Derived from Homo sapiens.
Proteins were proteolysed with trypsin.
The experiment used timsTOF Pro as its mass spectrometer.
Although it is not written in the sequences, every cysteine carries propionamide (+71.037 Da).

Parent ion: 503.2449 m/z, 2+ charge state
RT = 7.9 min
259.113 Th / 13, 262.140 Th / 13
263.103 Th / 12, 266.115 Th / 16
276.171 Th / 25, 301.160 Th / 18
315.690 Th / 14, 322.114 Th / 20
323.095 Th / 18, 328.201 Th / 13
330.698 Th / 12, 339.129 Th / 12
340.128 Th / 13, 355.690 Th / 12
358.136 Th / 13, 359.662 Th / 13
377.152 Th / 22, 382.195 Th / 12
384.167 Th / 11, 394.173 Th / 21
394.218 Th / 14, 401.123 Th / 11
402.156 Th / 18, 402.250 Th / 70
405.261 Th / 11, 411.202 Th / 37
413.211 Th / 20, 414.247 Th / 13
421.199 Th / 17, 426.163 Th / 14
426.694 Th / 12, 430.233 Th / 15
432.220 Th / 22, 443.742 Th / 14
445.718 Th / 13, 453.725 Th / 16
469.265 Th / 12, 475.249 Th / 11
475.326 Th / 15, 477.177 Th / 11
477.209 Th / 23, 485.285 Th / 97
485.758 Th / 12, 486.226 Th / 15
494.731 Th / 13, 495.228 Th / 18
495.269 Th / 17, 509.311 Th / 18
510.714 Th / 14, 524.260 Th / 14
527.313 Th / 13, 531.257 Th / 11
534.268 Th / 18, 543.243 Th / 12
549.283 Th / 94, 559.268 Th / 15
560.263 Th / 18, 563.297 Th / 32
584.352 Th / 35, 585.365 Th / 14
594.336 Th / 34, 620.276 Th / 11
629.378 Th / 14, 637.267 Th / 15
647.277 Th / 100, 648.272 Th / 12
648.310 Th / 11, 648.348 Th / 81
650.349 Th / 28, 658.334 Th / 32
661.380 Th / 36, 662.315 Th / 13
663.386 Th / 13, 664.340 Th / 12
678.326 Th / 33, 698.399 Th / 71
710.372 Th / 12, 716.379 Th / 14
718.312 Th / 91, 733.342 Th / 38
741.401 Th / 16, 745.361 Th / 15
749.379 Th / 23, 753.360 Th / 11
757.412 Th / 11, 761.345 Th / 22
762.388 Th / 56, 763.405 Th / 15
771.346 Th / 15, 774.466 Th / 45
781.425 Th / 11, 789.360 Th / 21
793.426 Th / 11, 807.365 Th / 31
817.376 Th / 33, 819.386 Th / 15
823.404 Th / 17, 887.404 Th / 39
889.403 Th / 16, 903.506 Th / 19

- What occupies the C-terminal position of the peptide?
  Residue: arginine (R).

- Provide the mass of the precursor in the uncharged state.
  1004.475 Da, which is the difference m/z − 1.00728 multiplied by 2.

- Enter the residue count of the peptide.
  The peptide has 8 residues.

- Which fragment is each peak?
  402.25: y3+
549.28: y4+
648.35: y5+
762.39: y6+
358.14: b3+
485.29: y4-CH4SO+
584.35: y5-CH4SO+
745.36: y6-NH3+
340.13: b3-H2O+
494.73: p-NH3++

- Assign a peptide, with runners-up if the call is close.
  ENNVM[Oxidation]NIR 0.98

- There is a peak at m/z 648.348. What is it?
  Peak m/z 648.348 -> y5+: the last 5 residues (VMNIR), charge 1+.

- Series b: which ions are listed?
  b3.